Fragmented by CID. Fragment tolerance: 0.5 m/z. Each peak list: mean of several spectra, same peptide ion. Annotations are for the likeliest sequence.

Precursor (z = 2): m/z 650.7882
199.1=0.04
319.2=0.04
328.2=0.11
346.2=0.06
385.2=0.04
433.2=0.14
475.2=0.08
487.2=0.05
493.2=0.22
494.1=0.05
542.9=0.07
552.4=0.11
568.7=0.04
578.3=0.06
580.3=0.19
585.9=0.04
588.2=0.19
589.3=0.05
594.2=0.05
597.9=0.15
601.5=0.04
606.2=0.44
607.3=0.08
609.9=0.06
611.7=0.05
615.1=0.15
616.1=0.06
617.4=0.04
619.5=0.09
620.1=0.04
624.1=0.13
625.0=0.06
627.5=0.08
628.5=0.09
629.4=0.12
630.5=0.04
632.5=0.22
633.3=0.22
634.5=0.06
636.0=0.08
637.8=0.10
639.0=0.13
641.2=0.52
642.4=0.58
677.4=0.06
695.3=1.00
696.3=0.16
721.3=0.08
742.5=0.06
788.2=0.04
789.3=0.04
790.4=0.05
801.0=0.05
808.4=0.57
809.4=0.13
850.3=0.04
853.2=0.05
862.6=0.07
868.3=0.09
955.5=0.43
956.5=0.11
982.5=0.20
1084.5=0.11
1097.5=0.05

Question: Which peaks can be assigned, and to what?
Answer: 199.1 b2-H2O | 319.2 y3 | 328.2 b3-H2O | 346.2 b3 | 433.2 y4 | 475.2 b4-H2O | 493.2 b4 | 494.1 b4 isotope | 542.9 y9^2+ | 578.3 a5 | 580.3 y5 | 588.2 b5-H2O | 589.3 b5-H2O isotope | 606.2 b5 | 607.3 b5 isotope | 695.3 y6 | 696.3 y6 isotope | 721.3 b6 | 790.4 y7-H2O | 808.4 y7 | 809.4 y7 isotope | 850.3 b7-H2O | 868.3 b7 | 955.5 y8 | 956.5 y8 isotope | 982.5 b8 | 1084.5 y9 | 1097.5 b9

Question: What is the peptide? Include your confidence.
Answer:
* DTEFIDFNDGK (99%)

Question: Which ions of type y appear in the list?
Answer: y3, y4, y5, y6, y7, y8 and y9.

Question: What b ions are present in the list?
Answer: b3, b4, b5, b6, b7, b8 and b9.